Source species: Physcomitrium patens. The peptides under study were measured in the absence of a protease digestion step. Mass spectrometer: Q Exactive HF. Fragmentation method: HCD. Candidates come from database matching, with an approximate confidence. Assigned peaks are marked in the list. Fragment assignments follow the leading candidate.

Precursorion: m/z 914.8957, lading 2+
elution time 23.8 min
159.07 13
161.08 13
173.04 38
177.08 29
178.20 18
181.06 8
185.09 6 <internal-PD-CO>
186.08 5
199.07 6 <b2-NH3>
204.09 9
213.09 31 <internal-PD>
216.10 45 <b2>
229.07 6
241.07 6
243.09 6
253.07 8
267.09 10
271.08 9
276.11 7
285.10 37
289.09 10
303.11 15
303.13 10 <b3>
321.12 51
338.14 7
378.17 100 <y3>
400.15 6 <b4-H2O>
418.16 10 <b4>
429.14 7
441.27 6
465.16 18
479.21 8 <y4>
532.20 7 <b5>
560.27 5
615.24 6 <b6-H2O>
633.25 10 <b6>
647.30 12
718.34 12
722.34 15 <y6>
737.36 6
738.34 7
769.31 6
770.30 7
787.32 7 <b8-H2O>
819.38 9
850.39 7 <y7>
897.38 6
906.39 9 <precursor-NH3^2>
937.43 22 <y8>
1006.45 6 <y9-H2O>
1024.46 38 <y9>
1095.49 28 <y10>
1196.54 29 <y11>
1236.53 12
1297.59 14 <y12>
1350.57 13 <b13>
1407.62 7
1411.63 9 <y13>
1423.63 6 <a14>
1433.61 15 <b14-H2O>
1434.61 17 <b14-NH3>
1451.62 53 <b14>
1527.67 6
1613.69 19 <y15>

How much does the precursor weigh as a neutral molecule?
1827.777 Da. Working: subtract the proton mass 1.00728 from the m/z, then multiply by 2.

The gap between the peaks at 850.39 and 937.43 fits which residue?
That is a gap of 87.04, so it matches serine (S) (residue mass 87.03).

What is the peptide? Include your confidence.
SQSDNTTASSQKDTPDF, firm, 99%